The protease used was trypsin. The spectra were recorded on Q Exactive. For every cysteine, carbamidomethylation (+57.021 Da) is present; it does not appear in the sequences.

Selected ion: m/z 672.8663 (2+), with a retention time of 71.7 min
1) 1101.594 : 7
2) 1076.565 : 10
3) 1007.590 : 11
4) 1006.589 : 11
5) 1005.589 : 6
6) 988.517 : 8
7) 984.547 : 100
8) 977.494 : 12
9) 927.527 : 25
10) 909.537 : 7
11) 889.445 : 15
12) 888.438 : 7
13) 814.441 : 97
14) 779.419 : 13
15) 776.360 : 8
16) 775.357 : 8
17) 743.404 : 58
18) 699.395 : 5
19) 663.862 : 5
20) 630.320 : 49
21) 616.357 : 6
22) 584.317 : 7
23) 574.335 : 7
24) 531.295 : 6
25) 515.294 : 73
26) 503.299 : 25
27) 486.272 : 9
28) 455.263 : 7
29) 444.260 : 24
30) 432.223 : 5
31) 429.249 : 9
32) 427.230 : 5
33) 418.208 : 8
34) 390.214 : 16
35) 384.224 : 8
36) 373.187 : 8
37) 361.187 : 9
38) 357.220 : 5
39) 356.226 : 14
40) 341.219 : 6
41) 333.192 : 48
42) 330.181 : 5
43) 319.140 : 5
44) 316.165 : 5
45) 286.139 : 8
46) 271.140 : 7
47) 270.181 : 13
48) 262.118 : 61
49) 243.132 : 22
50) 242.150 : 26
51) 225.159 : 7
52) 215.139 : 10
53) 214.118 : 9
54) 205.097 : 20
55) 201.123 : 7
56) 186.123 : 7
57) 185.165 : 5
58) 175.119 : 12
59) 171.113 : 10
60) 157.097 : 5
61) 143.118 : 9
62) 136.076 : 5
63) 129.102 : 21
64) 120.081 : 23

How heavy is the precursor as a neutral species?
(m/z − 1.00728) × 2 = 1343.718 Da.

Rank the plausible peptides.
FGGVGLALDAPATR (99%)

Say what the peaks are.
  175.119 y1
  444.260 y4
  515.294 y5
  630.320 y6
  743.404 y7
  814.441 y8
  927.527 y9
  984.547 y10
  205.097 b2
  262.118 b3
  361.187 b4
  418.208 b5
  531.295 b6
  427.230 y4-NH3
  455.263 y9-H2O(2+)
  584.317 b7-H2O
  333.192 a4
  390.214 a5
  503.299 a6
  663.862 precursor-H2O(2+)
  129.102 int GV-CO
  143.118 int GL-CO
  157.097 int GV
  171.113 int GL
  214.118 int GGV
  242.150 int GLA
  270.181 int VGL
  271.140 int GGVG
  341.219 int VGLA
  120.081 imm F

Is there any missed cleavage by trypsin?
No site was missed.

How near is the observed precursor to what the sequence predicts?
Since the calculated m/z is 672.8672, the error works out to -1.3 ppm.